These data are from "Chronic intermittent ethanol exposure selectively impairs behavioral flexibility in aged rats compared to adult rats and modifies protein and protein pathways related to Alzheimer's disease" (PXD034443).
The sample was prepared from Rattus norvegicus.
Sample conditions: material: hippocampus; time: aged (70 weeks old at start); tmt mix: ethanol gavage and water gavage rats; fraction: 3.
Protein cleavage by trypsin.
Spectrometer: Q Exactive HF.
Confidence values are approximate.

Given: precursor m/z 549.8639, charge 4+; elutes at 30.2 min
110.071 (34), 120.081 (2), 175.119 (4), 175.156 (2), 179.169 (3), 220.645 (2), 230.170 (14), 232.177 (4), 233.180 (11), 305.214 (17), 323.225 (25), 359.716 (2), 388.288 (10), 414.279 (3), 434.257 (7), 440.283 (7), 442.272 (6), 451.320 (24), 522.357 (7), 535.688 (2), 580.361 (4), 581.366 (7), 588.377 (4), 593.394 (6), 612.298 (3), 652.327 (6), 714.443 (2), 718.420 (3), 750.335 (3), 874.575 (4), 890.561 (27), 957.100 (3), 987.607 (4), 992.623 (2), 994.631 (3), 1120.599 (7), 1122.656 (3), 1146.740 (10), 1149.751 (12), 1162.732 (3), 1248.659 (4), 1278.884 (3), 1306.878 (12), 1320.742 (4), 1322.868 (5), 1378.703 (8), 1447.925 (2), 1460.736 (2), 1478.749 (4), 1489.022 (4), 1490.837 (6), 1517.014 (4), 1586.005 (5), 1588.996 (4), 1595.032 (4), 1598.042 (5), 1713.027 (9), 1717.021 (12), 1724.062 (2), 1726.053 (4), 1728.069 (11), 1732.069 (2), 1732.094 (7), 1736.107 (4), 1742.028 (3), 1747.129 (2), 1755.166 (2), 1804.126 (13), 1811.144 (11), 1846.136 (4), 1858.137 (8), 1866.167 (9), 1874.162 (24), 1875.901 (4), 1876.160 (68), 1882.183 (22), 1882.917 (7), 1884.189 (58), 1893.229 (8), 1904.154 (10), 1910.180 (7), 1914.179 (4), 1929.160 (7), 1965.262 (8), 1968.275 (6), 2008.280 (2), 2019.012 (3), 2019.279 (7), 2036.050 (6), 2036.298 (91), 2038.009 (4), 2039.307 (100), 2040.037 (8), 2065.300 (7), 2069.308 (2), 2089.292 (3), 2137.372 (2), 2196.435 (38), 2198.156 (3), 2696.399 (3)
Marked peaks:
451.32 y1 +K(+304.21)
522.36 y2 +A
593.39 y3 +A
890.56 y6 +PLS
1322.87 y7 +K(+304.21)
1755.17 y8 +K(+304.21)
442.27 b1 +(+304.21)-H
874.58 b2 +K(+304.21)
1306.88 b3 +K(+304.21)
1517.01 b5 +PL
414.28 a1
1278.88 a3
1489.02 a5
2196.44 prec
110.07 immonium H
305.21 tag ion
What it could be:
#1 (+304.21)-HK(+304.21)K(+304.21)PLSAAK(+304.21) - 90%
Modified residues: a TMTpro tag on the N-terminus, a TMTpro tag on K2, a TMTpro tag on K3 and a TMTpro tag on K9 | Calculated monoisotopic mass: 2195.4260 Da | Mass error: +0.2 ppm | Intensity explained: 20% | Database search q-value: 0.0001 | Species: Rattus norvegicus | Precursor neutral mass: 2195.426 Da | Order not shown by the fragments: P4-L5